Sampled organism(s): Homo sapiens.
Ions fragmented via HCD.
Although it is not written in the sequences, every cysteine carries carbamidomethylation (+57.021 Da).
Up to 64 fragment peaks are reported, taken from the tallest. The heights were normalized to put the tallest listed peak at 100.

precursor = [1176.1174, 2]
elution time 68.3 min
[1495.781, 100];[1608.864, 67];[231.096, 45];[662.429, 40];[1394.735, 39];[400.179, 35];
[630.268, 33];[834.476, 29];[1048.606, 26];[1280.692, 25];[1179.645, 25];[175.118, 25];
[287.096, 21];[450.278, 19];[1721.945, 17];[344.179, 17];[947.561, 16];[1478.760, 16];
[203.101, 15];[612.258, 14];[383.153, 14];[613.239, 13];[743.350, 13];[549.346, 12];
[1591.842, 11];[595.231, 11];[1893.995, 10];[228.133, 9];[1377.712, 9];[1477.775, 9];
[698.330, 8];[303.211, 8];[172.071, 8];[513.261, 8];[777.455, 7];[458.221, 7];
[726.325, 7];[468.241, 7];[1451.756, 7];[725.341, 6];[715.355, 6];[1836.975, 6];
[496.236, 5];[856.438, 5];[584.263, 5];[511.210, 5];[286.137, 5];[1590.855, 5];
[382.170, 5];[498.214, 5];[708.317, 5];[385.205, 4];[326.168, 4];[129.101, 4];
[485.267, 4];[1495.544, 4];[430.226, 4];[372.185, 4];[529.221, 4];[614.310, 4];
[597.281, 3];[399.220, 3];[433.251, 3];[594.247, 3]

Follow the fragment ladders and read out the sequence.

Precursor record: m/z 1176.1174 | charge 2+ | neutral mass 2350.220 Da.

y series read C-terminus first; origin at water plus a proton (19.018):
y1 175.118: +156.100 = R
y2 303.211: +128.093 = K
y3 450.278: +147.067 = F
y4 549.346: +99.068 = V
y5 662.429: +113.083 = L/I
y6 777.455: +115.026 = D
y7 834.476: +57.021 = G
y8 947.561: +113.085 = L/I
y9 1048.606: +101.045 = T
y10 1179.645: +131.039 = M
y11 1280.692: +101.047 = T
y12 1394.735: +114.043 = N
y13 1495.781: +101.046 = T
y14 1608.864: +113.083 = L/I
y15 1721.945: +113.081 = L/I
y16 1836.975: +115.030 = D
y17 1893.995: +57.020 = G
MH+ exceeds the last y ion by 457.23, corresponding to unidentified residues

From the N-terminus, the b series, with one proton (1.007) as its origin:
b2 231.096: +230.089 = perhaps E + T (order unknown)
b3 344.179: +113.083 = L/I
b4 458.221: +114.042 = N
b6 630.268: +172.047 = perhaps D + G (order unknown)
b7 743.350: +113.082 = L/I
b8 856.438: +113.088 = L/I

These singly charged ions give only part of the sequence: [gap 230.089]LNGDLLTNTMTLGDLVFKR. I and L are not distinguished.

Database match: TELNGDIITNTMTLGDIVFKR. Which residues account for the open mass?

230.089 Da is TE, whose residues add up to 230.090.
Total: 2350.220 Da calculated, 2350.220 Da from the precursor.

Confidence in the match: 0.99
Peak labels: 1495.781 y13, 1608.864 y14, 231.096 b2, 662.429 y5, 1394.735 y12, 400.179 int. LNGD, 630.268 b6, 834.476 y7, 1048.606 y9, 1280.692 y11, 1179.645 y10, 175.118 y1, 287.096 int. NGD, 450.278 y3, 1721.945 y15, 344.179 b3, 947.561 y8, 1478.760 y13-17, 203.101 a2, 612.258 b6-18, 613.239 b6-17, 743.350 b7, 549.346 y4, 1591.842 y14-17, 1893.995 y17, 228.133 int. LN, 1377.712 y12-17, 1477.775 y13-18, 303.211 y2, 172.071 int. NG, 777.455 y6, 458.221 b4, 726.325 b7-17, 725.341 b7-18, 715.355 a7, 1836.975 y16, 856.438 b8, 286.137 int. GDI, 1590.855 y14-18, 498.214 b5-17, 385.205 int. GDIV, 326.168 b3-18, 430.226 a4, 399.220 int. GDII, 433.251 y3-17